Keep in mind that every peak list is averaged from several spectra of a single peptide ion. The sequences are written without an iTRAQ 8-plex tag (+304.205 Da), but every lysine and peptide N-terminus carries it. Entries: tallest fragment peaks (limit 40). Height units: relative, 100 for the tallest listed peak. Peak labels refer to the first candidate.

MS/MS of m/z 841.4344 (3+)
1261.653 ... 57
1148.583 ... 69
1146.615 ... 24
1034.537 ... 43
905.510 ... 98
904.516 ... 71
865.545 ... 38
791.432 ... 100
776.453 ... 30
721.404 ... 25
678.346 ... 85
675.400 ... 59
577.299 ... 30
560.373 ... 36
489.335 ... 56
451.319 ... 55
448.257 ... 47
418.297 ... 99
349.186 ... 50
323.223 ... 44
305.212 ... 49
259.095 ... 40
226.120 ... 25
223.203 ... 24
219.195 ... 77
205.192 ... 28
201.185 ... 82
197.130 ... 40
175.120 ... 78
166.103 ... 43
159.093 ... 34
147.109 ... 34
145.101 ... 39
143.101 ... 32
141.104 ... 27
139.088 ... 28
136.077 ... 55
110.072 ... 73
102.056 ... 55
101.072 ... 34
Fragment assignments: y1 175.120, y3 349.186, y4 448.257, y5 577.299, y6 678.346, y7 791.432, y8 904.516, y10 1146.615, b1 418.297, b2 489.335, b3 560.373, b4 675.400, b5 776.453, b7 1034.537, b8 1148.583, b9 1261.653, internal EE 259.095, imm Q 101.072, imm E 102.056, intact tag 305.212
Ranking:
1. LAADTEENIDNQLLTEVSSR (99%)
Molecular formula: C98[13C]7H176N29[15N]O41
Theoretical neutral mass: 2521.2814 Da
Share of listed intensity explained: 55%
Bonds covered: 16 of 19
Source protein: Uncharacterized Na(+)/H(+) exchanger YjcE (yjcE, P32703)
Protein positions: 457-476
Organism: Escherichia coli
Order taken from the database: N11-Q12

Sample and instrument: Sample: Escherichia coli. Peptides were fragmented with HCD.